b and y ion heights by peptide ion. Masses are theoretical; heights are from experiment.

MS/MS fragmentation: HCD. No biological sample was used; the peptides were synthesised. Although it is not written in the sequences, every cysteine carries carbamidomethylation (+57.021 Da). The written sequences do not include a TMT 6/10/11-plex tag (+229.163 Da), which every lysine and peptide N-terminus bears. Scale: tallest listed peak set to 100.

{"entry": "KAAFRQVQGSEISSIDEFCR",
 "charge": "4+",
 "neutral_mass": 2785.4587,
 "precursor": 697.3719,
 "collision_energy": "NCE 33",
 "peaks": [[175.1190, 17, "y1"], [294.2177, 5, "b1(2+)"], [329.7362, 2, "b2(2+)"], [335.1496, 6, "y2"], [344.8955, 1, "b5(3+)"], [365.2548, 3, "b3(2+)"], [387.5817, 1, "b6(3+)"], [420.1895, 2, "y6(2+)"], [420.6045, 1, "b7(3+)"], [438.7890, 1, "b4(2+)"], [463.2906, 4, "b8(3+)"], [463.7055, 1, "y7(2+)"], [482.2180, 18, "y3"], [482.2978, 5, "b9(3+)"], [511.3085, 17, "b10(3+)"], [516.8395, 3, "b5(2+)"], [554.3227, 100, "b11(3+)"], [580.8688, 2, "b6(2+)"], [587.4281, 1, "b1"], [592.0174, 39, "b12(3+)"], [611.2606, 40, "y4"], [621.0281, 28, "b13(3+)"], [630.4031, 2, "b7(2+)"], [650.0388, 5, "b14(3+)"], [687.7334, 1, "b15(3+)"], [694.4324, 8, "b8(2+)"], [722.9431, 6, "b9(2+)"], [726.0757, 13, "b16(3+)"], [726.2875, 72, "y5"], [766.4591, 11, "b10(2+)"], [769.0899, 2, "b17(3+)"], [830.9804, 86, "b11(2+)"], [839.3716, 20, "y6"], [887.5224, 15, "b12(2+)"], [926.4036, 26, "y7"], [931.0385, 12, "b13(2+)"], [974.5544, 13, "b14(2+)"], [1013.4357, 45, "y8"], [1126.5198, 7, "y9"], [1255.5624, 2, "y10"]]}

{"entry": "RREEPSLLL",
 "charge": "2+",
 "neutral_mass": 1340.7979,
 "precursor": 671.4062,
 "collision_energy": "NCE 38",
 "peaks": [[132.1019, 1, "y1"], [245.1860, 2, "y2"], [386.2713, 1, "b1"], [400.7325, 6, "b4(2+)"], [449.2588, 1, "b5(2+)"], [478.7742, 2, "y8(2+)"], [492.7748, 3, "b6(2+)"], [542.3724, 4, "b2"], [549.3169, 5, "b7(2+)"], [605.8589, 6, "b8(2+)"], [671.3974, 100, "y6"], [800.4576, 1, "b4"], [956.5411, 1, "y8"]]}

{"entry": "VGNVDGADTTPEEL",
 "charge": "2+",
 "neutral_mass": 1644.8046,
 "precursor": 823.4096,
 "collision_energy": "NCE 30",
 "peaks": [[132.1019, 7, "y1"], [261.1445, 12, "y2"], [329.2386, 7, "b1"], [487.2399, 100, "y4"], [500.3030, 6, "b3"], [588.2875, 7, "y5"], [599.3714, 12, "b4"], [714.3984, 30, "b5"], [771.4199, 14, "b6"], [842.4570, 22, "b7"], [957.4839, 34, "b8"], [1058.5316, 28, "b9"], [1159.5792, 79, "b10"], [1385.6746, 7, "b12"]]}

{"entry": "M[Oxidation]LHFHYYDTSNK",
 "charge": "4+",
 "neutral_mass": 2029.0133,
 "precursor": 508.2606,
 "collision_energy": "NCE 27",
 "peaks": [[245.6630, 9, "y2(2+)"], [289.1790, 8, "y3(2+)"], [314.1779, 5, "b3(2+)"], [339.7028, 1, "y4(2+)"], [358.8513, 3, "b6(3+)"], [376.2757, 64, "y1"], [387.7121, 1, "b4(2+)"], [413.2057, 4, "b7(3+)"], [451.5480, 58, "b8(3+)"], [456.2416, 29, "b5(2+)"], [485.2306, 20, "b9(3+)"], [490.3187, 100, "y2"], [514.2413, 1, "b10(3+)"], [537.7733, 36, "b6(2+)"], [577.3507, 30, "y3"], [619.3049, 18, "b7(2+)"], [627.3486, 3, "b3"], [676.8184, 63, "b8(2+)"], [727.3422, 13, "b9(2+)"], [770.8583, 4, "b10(2+)"], [774.4170, 4, "b4"], [793.4253, 3, "y5"], [911.4759, 1, "b5"]]}

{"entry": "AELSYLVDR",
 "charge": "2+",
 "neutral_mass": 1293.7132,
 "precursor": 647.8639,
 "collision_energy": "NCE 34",
 "peaks": [[175.1190, 100, "y1"], [290.1459, 6, "y2"], [301.2073, 14, "b1"], [389.2143, 3, "y3"], [430.2499, 22, "b2"], [502.2984, 4, "y4"], [543.3340, 13, "b3"], [630.3660, 24, "b4"], [665.3617, 4, "y5"], [752.3937, 8, "y6"], [793.4293, 31, "b5"], [865.4778, 11, "y7"], [906.5134, 22, "b6"], [994.5204, 7, "y8"], [1005.5818, 6, "b7"], [1120.6088, 18, "b8"]]}

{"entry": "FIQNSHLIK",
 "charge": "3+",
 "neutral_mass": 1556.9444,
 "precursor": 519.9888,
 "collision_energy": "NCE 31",
 "peaks": [[370.2550, 22, "y4(2+)"], [376.2757, 48, "y1"], [478.7612, 70, "b6(2+)"], [489.3598, 100, "y2"], [535.3032, 30, "b7(2+)"], [591.8453, 9, "b8(2+)"], [602.4438, 70, "y3"], [618.3813, 13, "b3"], [732.4242, 17, "b4"], [739.5027, 13, "y4"], [819.4562, 52, "b5"]]}

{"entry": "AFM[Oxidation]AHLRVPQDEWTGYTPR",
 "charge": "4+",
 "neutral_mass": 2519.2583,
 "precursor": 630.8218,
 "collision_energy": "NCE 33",
 "peaks": [[175.1190, 23, "y1"], [272.1717, 23, "y2"], [301.2073, 16, "b1"], [347.6796, 1, "y6(2+)"], [358.2023, 6, "b7(3+)"], [373.2194, 14, "y3"], [391.2251, 3, "b8(3+)"], [402.2072, 6, "b5(2+)"], [423.5760, 3, "b9(3+)"], [448.2757, 18, "b2"], [458.7492, 1, "b6(2+)"], [466.2622, 6, "b10(3+)"], [504.6045, 27, "b11(3+)"], [536.2827, 19, "y4"], [536.7998, 13, "b7(2+)"], [547.6187, 8, "b12(3+)"], [586.3340, 12, "b8(2+)"], [593.3042, 100, "y5"], [595.3112, 16, "b3"], [634.8604, 1, "b9(2+)"], [666.3483, 8, "b4"], [694.3519, 90, "y6"], [698.8897, 8, "b10(2+)"], [756.4031, 43, "b11(2+)"], [803.4072, 4, "b5"], [820.9244, 31, "b12(2+)"], [859.4365, 10, "y14(2+)"], [880.4312, 25, "y7"], [913.9641, 1, "b13(2+)"], [916.4912, 3, "b6"], [927.9659, 1, "y15(2+)"], [1009.4738, 6, "y8"], [1124.5007, 4, "y9"], [1349.6121, 1, "y11"]]}

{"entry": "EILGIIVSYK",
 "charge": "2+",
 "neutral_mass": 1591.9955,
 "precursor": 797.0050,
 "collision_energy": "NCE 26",
 "peaks": [[359.2128, 33, "b1"], [376.2757, 50, "y1"], [472.2969, 50, "b2"], [539.3391, 33, "y2"], [585.3809, 67, "b3"], [626.3711, 67, "y3"], [642.4024, 33, "b4"], [725.4395, 67, "y4"], [755.4865, 83, "b5"], [838.5236, 100, "y5"], [868.5705, 50, "b6"], [967.6389, 33, "b7"], [1008.6291, 83, "y7"], [1054.6710, 17, "b8"], [1121.7131, 50, "y8"], [1234.7972, 17, "y9"]]}